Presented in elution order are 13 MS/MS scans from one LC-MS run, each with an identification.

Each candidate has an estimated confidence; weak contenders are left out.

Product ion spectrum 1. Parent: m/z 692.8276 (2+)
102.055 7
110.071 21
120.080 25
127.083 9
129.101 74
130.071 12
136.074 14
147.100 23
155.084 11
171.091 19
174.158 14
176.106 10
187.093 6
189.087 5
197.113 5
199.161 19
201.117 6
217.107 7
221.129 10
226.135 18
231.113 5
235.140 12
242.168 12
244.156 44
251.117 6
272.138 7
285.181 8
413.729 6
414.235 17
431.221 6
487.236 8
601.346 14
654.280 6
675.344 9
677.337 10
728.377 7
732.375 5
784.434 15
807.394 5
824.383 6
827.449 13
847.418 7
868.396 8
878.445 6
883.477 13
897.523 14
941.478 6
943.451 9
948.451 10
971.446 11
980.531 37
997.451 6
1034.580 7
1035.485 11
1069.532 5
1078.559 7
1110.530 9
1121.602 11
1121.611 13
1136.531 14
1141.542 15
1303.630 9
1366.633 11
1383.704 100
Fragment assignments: [(732.375, "y6"), (948.451, "y8"), (1035.485, "y9"), (1136.531, "y10"), (129.101, "y1-H2O"), (231.113, "b2-H2O"), (221.129, "a2"), (102.055, "imm(E)"), (120.080, "imm(F)")]
Possible peptides:
1) FTTSTDDEIVEK: 90%
Error: +0.1 ppm
Matched intensity: 18%
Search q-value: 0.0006

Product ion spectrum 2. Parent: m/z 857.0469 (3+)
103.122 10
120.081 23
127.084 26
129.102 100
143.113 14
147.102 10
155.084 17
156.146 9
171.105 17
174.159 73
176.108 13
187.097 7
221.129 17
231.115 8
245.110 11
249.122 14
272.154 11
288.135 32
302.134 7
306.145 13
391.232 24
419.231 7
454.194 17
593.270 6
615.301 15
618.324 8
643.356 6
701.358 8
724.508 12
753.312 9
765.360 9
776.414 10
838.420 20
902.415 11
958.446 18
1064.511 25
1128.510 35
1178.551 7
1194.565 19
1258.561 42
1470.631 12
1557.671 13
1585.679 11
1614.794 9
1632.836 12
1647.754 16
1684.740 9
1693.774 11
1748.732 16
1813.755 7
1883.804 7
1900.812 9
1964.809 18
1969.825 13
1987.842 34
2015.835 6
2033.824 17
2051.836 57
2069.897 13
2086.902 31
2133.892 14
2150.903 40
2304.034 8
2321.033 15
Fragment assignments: [(618.324, "y5"), (765.360, "y6"), (902.415, "y7"), (1128.510, "y9"), (1470.631, "y12"), (1585.679, "y13"), (1748.732, "y14"), (1964.809, "y16"), (2051.836, "y17"), (2150.903, "y18"), (2321.033, "y20"), (249.122, "b2"), (306.145, "b3"), (419.231, "b4"), (701.358, "y6-CH4SO"), (838.420, "y7-CH4SO"), (1064.511, "y9-CH4SO"), (1178.551, "y10-CH4SO"), (1684.740, "y14-CH4SO"), (1900.812, "y16-CH4SO"), (1987.842, "y17-CH4SO"), (2033.824, "y17-H2O"), (2086.902, "y18-CH4SO"), (2133.892, "y18-NH3"), (231.115, "b2-H2O"), (288.135, "b3-H2O"), (221.129, "a2"), (391.232, "a4"), (120.081, "imm(F)")]
Possible peptides:
1) FTGIVSSEYDNNNPEHM(+15.99)SNLER: 99%
Error: +0.1 ppm
Matched intensity: 48%
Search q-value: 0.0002

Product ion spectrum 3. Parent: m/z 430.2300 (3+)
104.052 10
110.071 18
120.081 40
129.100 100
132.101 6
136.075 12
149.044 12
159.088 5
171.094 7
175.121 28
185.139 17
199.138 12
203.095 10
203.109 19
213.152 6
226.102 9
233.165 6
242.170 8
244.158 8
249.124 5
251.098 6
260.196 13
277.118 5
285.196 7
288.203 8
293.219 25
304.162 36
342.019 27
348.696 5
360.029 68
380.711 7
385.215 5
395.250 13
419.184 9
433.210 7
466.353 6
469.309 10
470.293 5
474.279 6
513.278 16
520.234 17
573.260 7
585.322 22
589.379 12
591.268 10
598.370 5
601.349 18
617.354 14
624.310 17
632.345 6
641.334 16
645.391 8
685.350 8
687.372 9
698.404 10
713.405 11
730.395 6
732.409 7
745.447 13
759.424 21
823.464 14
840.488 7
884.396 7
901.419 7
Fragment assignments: [(175.121, "y1"), (304.162, "y2"), (419.184, "y3"), (520.234, "y4"), (591.268, "y5"), (470.293, "b4"), (585.322, "b5"), (698.404, "b6"), (573.260, "y5-H2O")]
Possible peptides:
1) KLDIDLATDER: 99%
Error: +0.9 ppm
Matched intensity: 16%
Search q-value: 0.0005

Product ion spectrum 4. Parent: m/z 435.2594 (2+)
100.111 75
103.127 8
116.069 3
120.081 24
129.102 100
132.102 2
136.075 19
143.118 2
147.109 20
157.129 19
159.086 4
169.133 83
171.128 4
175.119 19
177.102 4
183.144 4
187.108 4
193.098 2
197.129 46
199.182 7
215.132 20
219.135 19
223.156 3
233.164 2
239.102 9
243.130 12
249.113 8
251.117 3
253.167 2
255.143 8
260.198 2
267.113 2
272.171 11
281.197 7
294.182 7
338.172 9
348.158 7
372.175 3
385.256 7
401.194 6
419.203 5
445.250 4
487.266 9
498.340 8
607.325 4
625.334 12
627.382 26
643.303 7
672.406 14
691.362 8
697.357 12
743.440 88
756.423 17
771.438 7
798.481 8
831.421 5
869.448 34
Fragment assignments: [(175.119, "y1"), (272.171, "y2"), (385.256, "y3"), (498.340, "y4"), (627.382, "y5"), (756.423, "y6"), (243.130, "b2"), (372.175, "b3"), (255.143, "y2-NH3")]
Possible peptides:
1) LEEILPR: 90%
Error: +2.8 ppm
Matched intensity: 13%

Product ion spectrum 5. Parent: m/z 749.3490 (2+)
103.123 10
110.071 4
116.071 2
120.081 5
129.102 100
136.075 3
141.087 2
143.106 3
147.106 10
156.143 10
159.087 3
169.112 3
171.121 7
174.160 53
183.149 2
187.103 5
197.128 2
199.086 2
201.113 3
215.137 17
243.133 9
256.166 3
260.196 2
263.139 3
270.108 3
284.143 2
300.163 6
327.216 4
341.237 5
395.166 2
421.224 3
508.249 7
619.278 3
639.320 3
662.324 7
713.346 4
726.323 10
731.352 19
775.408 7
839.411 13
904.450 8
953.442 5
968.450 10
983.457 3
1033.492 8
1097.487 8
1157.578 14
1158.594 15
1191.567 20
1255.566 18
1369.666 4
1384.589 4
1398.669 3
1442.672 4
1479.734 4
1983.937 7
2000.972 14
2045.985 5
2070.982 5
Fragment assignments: [(508.249, "y4"), (726.323, "y6"), (839.411, "y7"), (968.450, "y8"), (1097.487, "y9"), (1255.566, "y11"), (1384.589, "y12"), (243.133, "b2"), (662.324, "y6-CH4SO"), (775.408, "y7-CH4SO"), (904.450, "y8-CH4SO"), (1033.492, "y9-CH4SO"), (1191.567, "y11-CH4SO"), (619.278, "y11-H2O 2+"), (215.137, "a2"), (120.081, "imm(F)")]
Possible peptides:
1) IEGTEELM(+15.99)AGFER: 99%
Error: +1.2 ppm
Matched intensity: 30%
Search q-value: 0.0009

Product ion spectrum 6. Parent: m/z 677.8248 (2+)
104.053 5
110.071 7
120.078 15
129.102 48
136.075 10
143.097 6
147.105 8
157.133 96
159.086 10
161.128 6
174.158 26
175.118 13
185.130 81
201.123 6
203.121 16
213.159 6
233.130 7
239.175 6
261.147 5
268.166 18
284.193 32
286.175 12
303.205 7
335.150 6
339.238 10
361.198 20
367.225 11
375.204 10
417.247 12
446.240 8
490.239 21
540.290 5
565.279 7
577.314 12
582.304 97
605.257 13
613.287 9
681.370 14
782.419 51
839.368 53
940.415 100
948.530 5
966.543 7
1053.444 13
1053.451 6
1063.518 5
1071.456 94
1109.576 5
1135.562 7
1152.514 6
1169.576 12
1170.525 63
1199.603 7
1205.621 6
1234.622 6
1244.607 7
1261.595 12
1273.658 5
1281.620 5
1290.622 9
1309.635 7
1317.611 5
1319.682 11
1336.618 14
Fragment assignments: [(175.118, "y1"), (361.198, "y2"), (490.239, "y3"), (839.368, "y6"), (940.415, "y7"), (1071.456, "y8"), (1170.525, "y9"), (185.130, "b2"), (284.193, "b3"), (1053.444, "y8-H2O"), (1152.514, "y9-H2O"), (157.133, "a2"), (213.159, "internal-IV"), (104.053, "imm(M)"), (136.075, "imm(Y)")]
Possible peptides:
1) AIVMTYADEWR: 99%
Error: -2.7 ppm
Matched intensity: 50%
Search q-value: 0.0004

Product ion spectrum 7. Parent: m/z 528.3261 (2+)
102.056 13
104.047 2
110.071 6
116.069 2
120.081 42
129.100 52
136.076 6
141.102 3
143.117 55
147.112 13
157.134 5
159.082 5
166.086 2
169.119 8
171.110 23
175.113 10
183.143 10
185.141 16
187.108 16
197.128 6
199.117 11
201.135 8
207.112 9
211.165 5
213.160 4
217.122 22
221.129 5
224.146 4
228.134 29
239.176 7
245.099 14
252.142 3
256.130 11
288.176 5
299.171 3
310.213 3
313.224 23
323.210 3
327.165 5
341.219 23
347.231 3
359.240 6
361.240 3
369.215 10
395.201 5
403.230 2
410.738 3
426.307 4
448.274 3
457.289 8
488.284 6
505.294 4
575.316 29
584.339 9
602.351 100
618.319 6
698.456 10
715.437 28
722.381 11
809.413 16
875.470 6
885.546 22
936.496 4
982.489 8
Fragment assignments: [(147.112, "y1"), (347.231, "y3"), (448.274, "y4"), (505.294, "y5"), (602.351, "y6"), (715.437, "y7"), (885.546, "y9"), (171.110, "b2"), (228.134, "b3"), (341.219, "b4"), (217.122, "y2-NH3"), (584.339, "y6-H2O"), (323.210, "b4-H2O"), (143.117, "a2"), (313.224, "a4"), (256.130, "internal-PGT"), (369.215, "internal-IPGT")]
Possible peptides:
1) GLGLIPGTLSK: 99%
Error: -0.9 ppm
Matched intensity: 47%
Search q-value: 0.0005

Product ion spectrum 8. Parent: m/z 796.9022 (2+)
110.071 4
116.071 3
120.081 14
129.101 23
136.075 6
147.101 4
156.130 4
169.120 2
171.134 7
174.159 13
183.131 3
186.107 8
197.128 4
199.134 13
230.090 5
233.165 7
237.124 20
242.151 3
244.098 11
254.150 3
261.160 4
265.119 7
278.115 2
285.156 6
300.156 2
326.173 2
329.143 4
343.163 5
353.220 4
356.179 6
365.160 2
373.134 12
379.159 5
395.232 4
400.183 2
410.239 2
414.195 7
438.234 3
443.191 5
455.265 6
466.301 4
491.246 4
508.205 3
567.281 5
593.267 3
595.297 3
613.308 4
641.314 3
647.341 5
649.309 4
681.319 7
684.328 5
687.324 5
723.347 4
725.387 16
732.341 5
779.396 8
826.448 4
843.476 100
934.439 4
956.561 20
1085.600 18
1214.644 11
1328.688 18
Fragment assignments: [(843.476, "y7"), (956.561, "y8"), (1085.600, "y9"), (1214.644, "y10"), (1328.688, "y11"), (265.119, "b2"), (379.159, "b3"), (508.205, "b4"), (826.448, "y7-NH3"), (237.124, "a2"), (197.128, "internal-PV"), (278.115, "internal-YN"), (326.173, "internal-PVE"), (373.134, "internal-NEE"), (136.075, "imm(Y)")]
Possible peptides:
1) TYNEEIPVEMLVR: 90%
Error: -1.1 ppm
Matched intensity: 45%
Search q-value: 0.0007

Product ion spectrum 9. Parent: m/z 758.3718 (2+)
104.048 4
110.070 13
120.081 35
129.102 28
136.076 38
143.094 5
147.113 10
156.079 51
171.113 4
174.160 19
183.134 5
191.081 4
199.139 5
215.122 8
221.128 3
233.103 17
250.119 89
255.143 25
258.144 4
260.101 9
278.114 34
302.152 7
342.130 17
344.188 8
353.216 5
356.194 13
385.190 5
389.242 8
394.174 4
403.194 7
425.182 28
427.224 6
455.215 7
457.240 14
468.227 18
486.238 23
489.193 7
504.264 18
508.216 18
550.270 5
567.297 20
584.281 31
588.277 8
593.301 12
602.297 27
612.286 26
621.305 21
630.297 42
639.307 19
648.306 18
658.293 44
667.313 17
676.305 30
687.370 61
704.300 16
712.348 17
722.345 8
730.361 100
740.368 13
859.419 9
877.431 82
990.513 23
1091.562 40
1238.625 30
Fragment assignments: [(147.113, "y1"), (389.242, "y3"), (504.264, "y4"), (730.361, "y6"), (877.431, "y7"), (990.513, "y8"), (1091.562, "y9"), (1238.625, "y10"), (278.114, "b2"), (425.182, "b3"), (639.307, "b5"), (129.102, "y1-H2O"), (258.144, "y2-H2O"), (712.348, "y6-H2O"), (859.419, "y7-H2O"), (260.101, "b2-H2O"), (508.216, "b4-H2O"), (621.305, "b5-H2O"), (250.119, "a2"), (342.130, "internal-PED"), (455.215, "internal-PEDL"), (120.081, "imm(F)"), (136.076, "imm(Y)")]
Possible peptides:
1) NYFTIFPEDLEK: 99%
Error: -0.2 ppm
Matched intensity: 51%
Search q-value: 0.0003

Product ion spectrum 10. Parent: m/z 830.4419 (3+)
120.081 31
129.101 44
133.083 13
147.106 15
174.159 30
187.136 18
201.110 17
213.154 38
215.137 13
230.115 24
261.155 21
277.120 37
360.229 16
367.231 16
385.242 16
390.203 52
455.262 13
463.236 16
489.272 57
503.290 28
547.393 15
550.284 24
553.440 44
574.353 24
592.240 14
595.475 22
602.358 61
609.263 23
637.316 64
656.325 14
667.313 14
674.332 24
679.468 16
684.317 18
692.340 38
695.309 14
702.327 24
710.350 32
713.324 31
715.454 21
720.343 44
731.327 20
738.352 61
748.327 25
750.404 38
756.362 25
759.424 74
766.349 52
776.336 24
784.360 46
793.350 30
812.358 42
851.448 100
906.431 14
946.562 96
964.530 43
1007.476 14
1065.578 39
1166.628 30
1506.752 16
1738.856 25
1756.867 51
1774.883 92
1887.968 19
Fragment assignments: [(261.155, "y2"), (550.284, "y5"), (637.316, "y6"), (750.404, "y7"), (851.448, "y8"), (964.530, "y9"), (1065.578, "y10"), (1166.628, "y11"), (1774.883, "y17"), (1887.968, "y18"), (360.229, "b3"), (489.272, "b4"), (602.358, "b5"), (129.101, "y1-H2O"), (1756.867, "y17-H2O"), (390.203, "internal-LFE"), (503.290, "internal-LFEI"), (609.263, "internal-PNGPNE"), (656.325, "internal-PNETTI"), (120.081, "imm(F)")]
Possible peptides:
1) VLFEIIPNGPNETTITLSSTTNK: 99%
Error: -0.9 ppm
Matched intensity: 41%
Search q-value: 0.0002

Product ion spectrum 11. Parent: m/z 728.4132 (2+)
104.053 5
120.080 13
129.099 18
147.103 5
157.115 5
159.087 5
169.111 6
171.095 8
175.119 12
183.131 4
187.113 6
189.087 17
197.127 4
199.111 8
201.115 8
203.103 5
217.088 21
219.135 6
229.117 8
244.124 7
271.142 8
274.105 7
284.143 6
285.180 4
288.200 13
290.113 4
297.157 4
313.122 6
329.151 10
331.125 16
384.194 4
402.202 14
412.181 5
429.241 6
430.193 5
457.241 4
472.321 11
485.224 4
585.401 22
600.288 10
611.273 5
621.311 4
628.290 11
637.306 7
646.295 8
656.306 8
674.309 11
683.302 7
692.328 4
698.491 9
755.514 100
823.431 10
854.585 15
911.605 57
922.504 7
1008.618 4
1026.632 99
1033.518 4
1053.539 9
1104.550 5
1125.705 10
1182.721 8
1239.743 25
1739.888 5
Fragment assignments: [(175.119, "y1"), (288.200, "y2"), (472.321, "y4"), (585.401, "y5"), (698.491, "y6"), (755.514, "y7"), (854.585, "y8"), (911.605, "y9"), (1026.632, "y10"), (1125.705, "y11"), (1182.721, "y12"), (1239.743, "y13"), (274.105, "b3"), (331.125, "b4"), (430.193, "b5"), (1008.618, "y10-H2O"), (412.181, "b5-H2O"), (683.302, "b8-H2O"), (189.087, "a2"), (402.202, "a5")]
Possible peptides:
1) SEGGVDGVGILAILR: 99%
Error: +1.8 ppm
Matched intensity: 60%
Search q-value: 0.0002

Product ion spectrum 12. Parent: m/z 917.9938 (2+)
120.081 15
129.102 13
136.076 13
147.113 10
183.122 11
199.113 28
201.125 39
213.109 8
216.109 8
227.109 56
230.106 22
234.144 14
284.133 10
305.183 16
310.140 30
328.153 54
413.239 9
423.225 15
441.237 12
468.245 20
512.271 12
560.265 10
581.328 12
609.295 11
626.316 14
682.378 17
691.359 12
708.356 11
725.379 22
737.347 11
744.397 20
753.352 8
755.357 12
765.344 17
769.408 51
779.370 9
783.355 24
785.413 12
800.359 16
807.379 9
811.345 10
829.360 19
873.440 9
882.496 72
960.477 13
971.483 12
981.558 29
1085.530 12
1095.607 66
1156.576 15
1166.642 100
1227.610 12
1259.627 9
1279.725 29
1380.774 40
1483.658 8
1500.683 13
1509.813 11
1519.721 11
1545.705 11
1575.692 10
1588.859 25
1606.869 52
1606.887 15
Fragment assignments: [(147.113, "y1"), (234.144, "y2"), (305.183, "y3"), (468.245, "y4"), (581.328, "y5"), (682.378, "y6"), (769.408, "y7"), (882.496, "y8"), (981.558, "y9"), (1095.607, "y10"), (1166.642, "y11"), (1279.725, "y12"), (1380.774, "y13"), (1509.813, "y14"), (1606.869, "y15"), (129.102, "y1-H2O"), (1588.859, "y15-H2O"), (201.125, "a2"), (441.237, "internal-PETI"), (512.271, "internal-PETIA"), (626.316, "internal-PETIAN"), (136.076, "imm(Y)")]
Possible peptides:
1) EVPETIANVISTLYASK: 99%
Error: +0.4 ppm
Matched intensity: 51%
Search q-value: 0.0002

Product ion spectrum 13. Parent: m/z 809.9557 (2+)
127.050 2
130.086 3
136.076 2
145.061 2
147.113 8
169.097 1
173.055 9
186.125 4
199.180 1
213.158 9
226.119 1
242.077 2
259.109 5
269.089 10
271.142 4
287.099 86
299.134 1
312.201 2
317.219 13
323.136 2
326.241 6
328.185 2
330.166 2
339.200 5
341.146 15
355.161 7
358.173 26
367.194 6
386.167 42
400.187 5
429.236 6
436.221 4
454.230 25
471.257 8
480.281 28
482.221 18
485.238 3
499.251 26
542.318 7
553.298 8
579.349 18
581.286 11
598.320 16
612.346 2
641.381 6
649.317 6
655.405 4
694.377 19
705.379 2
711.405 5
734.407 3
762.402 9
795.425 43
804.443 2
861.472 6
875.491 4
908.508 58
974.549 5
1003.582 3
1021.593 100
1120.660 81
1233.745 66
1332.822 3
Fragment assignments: [(147.113, "y1"), (317.219, "y3"), (480.281, "y4"), (579.349, "y5"), (694.377, "y6"), (795.425, "y7"), (908.508, "y8"), (1021.593, "y9"), (1120.660, "y10"), (1233.745, "y11"), (1332.822, "y12"), (173.055, "b2"), (287.099, "b3"), (386.167, "b4"), (499.251, "b5"), (598.320, "b6"), (711.405, "b7"), (130.086, "y1-NH3"), (1003.582, "y9-H2O"), (269.089, "b3-H2O"), (482.221, "b5-NH3"), (145.061, "a2"), (358.173, "a4"), (471.257, "a5"), (213.158, "internal-VL"), (271.142, "internal-GNV"), (326.241, "internal-LVI"), (330.166, "internal-LTD"), (429.236, "internal-LTDV"), (136.076, "imm(Y)")]
Possible peptides:
1) DGNVLVILTDVYGIK: 99%
Error: -0.6 ppm
Matched intensity: 81%
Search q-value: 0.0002

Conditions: The proteins underwent trypsin digestion.